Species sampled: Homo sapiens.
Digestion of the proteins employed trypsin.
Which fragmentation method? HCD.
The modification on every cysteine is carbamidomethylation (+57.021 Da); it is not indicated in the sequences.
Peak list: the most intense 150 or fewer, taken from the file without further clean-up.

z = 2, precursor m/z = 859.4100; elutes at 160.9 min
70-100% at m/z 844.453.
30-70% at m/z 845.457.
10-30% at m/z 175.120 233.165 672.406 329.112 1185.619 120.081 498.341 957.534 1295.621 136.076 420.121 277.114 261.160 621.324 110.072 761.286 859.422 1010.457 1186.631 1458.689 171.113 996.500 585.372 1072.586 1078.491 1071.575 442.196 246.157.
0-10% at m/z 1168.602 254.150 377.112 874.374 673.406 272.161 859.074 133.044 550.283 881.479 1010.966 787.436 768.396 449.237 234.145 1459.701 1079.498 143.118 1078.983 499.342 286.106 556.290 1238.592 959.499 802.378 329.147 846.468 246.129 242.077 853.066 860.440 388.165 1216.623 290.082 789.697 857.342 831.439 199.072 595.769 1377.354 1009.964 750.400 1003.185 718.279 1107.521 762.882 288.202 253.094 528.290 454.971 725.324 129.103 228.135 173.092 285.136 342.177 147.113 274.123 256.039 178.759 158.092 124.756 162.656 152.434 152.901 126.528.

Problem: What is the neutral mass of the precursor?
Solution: 1716.805 Da, i.e. (m/z − 1.00728) × 2.

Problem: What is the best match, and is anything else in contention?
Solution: {"[Carbamyl]-SECLNNIGDSSPLIR": "90%"}

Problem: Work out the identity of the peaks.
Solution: C(cam) immonium at 133.044 | int(IG-CO) at 143.118 | y1-NH3 at 158.092 | int(IG) at 171.113 | y1 at 175.120 | int(LN) at 228.135 | b2-H2O at 242.077 | int(CL-CO) at 246.129 | int(CL) at 274.123 | y2 at 288.202 | int(EC) at 290.082 | int(LNN) at 342.177 | int(CLN) at 388.165 | b3 at 420.121 | y4 at 498.341 | y4 iso1 at 499.342 | y5 at 585.372 | y6 at 672.406 | y6 iso1 at 673.406 | b6 at 761.286 | y7 at 787.436 | y8 at 844.453 | y8 iso1 at 845.457 | b7-NH3 at 857.342 | b7 at 874.374 | y9 at 957.534 | y10 at 1071.575 | y10 iso1 at 1072.586 | y11-NH3 at 1168.602 | y11 at 1185.619 | y11 iso1 at 1186.631